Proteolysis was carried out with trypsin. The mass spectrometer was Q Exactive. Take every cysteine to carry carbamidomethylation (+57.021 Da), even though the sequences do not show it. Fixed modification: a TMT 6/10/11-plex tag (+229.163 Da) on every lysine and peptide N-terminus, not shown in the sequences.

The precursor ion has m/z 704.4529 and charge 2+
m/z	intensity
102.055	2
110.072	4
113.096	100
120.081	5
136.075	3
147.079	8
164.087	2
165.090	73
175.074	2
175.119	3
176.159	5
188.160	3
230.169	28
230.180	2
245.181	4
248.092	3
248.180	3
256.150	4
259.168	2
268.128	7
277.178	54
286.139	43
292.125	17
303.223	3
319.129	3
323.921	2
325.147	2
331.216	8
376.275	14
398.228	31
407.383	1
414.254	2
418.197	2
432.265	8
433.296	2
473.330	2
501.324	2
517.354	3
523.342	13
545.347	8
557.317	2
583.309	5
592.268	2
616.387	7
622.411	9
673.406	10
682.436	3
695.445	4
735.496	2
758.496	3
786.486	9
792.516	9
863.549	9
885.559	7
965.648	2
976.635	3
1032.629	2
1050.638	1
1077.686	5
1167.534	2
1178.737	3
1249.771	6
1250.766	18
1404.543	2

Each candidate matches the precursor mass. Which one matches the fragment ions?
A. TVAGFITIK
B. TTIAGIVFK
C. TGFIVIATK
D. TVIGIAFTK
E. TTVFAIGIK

B, TTIAGIVFK. Looking at matched b and y ions, we get 5 for A, 16 for B, 4 for C, 4 for D and 6 for E.

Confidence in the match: 99%
Peak annotations: 120.081: F immonium, 230.169: tag ion, 303.223: a1, 331.216: b1, 376.275: y1, 414.254: b2-H2O, 432.265: b2, 517.354: a3, 523.342: y2, 545.347: b3, 616.387: b4, 622.411: y3, 673.406: b5, 695.445: p-H2O++, 735.496: y4, 758.496: a6, 786.486: b6, 792.516: y5, 863.549: y6, 885.559: b7, 976.635: y7, 1032.629: b8, 1077.686: y8